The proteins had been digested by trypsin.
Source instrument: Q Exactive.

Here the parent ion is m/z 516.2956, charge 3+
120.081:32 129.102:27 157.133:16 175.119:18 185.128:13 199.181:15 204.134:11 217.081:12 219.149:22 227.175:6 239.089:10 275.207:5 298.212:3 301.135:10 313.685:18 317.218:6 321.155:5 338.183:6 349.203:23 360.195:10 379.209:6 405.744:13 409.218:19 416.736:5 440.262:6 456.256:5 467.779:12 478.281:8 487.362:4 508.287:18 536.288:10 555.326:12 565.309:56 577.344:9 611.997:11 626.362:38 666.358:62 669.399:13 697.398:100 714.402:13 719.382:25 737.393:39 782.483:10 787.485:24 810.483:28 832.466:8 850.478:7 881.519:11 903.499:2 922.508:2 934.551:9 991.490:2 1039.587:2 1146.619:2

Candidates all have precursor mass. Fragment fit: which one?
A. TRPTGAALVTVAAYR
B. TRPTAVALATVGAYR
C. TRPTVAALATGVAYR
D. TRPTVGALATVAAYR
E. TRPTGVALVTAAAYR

C, sequence TRPTVAALATGVAYR. Counting the matched b and y ions gives 4 for A, 15 for B, 18 for C, 5 for D and 4 for E.

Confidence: 99%
Marked peaks:
175.119	y1
338.183	y2
409.218	y3
508.287	y4
565.309	y5
666.358	y6
737.393	y7
850.478	y8
456.256	b4
555.326	b5
626.362	b6
313.685	b6 2+
697.398	b7
349.203	b7 2+
810.483	b8
405.744	b8 2+
881.519	b9
1039.587	b11
321.155	y2-NH3
719.382	y7-H2O
360.195	y7-H2O 2+
832.466	y8-H2O
416.736	y8-H2O 2+
903.499	y9-H2O
714.402	y14-H2O 2+
669.399	a7
782.483	a8
157.133	int(AL-CO)
185.128	int(AL)